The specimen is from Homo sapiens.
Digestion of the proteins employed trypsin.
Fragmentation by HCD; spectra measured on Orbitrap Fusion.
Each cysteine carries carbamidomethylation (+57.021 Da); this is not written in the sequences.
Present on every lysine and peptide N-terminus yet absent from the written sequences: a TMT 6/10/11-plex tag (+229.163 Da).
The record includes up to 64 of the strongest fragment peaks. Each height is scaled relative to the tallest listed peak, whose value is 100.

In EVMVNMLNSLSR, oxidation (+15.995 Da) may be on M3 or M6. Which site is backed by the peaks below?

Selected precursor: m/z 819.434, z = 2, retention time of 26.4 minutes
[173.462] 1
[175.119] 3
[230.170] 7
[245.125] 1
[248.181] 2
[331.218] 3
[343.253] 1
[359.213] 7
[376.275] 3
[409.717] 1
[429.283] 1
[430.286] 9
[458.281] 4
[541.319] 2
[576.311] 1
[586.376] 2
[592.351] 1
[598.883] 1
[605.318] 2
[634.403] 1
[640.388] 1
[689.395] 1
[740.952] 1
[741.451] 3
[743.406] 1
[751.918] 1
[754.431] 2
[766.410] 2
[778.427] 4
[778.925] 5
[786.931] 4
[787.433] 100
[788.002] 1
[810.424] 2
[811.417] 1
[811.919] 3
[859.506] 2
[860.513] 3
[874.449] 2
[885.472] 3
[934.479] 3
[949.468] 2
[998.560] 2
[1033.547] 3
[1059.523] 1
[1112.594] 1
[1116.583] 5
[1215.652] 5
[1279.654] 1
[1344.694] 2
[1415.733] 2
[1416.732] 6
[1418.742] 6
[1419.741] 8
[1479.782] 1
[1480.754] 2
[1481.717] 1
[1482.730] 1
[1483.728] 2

Fits M3, not M6: b3 at 605.318, y8 at 934.479 and y9 at 1033.547. Result: site M3, EVM(+15.99)VNMLNSLSR.

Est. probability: 0.99
Interpreted peaks: 787.433 (parent-CH4SO^2+), 430.286 (a2), 230.170 (whole tag), 359.213 (b1), 1215.652 (y11-CH4SO), 1116.583 (y10-CH4SO), 458.281 (b2), 175.119 (y1), 1033.547 (y9), 934.479 (y8), 331.218 (a1), 885.472 (b6-CH4SO), 754.431 (b5-CH4SO), 810.424 (parent-H2O^2+), 541.319 (b3-CH4SO), 949.468 (b6), 605.318 (b3), 998.560 (b7-CH4SO), 640.388 (b4-CH4SO), 245.125 (y2-NH3), 1112.594 (b8-CH4SO), 689.395 (y6), 1279.654 (y11), 576.311 (y5)